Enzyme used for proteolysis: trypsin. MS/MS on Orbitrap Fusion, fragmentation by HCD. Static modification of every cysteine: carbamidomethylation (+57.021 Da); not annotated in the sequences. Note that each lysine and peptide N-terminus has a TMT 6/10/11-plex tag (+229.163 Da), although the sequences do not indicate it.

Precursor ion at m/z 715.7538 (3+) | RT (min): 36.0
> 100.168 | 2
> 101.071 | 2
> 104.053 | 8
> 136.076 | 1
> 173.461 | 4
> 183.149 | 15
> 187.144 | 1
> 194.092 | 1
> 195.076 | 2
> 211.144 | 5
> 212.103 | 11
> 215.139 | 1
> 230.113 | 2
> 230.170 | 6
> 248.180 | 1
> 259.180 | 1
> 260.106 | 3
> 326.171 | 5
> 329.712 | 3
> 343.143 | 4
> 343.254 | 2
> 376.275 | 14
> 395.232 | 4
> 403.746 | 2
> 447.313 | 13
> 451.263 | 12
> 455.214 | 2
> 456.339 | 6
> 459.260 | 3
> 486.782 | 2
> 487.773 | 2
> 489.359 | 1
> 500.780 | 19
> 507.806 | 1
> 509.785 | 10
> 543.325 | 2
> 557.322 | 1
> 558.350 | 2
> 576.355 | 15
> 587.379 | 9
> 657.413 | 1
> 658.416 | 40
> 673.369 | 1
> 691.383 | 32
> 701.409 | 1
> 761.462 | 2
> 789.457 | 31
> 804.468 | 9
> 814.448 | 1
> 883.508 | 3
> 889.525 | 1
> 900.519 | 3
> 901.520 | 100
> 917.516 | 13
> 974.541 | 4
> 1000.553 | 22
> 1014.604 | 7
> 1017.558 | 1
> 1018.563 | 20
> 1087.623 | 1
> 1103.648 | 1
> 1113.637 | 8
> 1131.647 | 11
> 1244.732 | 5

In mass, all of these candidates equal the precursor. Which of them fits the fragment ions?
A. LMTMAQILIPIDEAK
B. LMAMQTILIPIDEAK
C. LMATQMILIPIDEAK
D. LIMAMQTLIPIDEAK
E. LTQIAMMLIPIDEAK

Candidate D, LIMAMQTLIPIDEAK. Matching b and y ions: 13 for A, 13 for B, 13 for C, 18 for D and 13 for E.

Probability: 0.99
Assigned peaks:
901.520	y6
658.416	b4
691.383	y4
789.457	b5
1000.553	b7-H2O
1018.563	b7
576.355	y3
183.149	IP-CO internal
376.275	y1
917.516	b6
447.313	y2
451.263	y6 2+
212.103	QT-H2O internal
1131.647	b8
587.379	b3
804.468	y5
104.053	immonium M
1113.637	b8-H2O
1014.604	y7
230.170	whole tag
456.339	b2
211.144	IP internal
1244.732	b9
326.171	PID internal
883.508	y6-H2O
260.106	MQ internal
101.071	immonium Q
343.254	b1
455.214	PIDE internal
558.350	y3-H2O
230.113	QT internal
761.462	a5
187.144	TL-CO internal
507.806	y7 2+
1103.648	a8
673.369	y4-H2O
215.139	TL internal
889.525	a6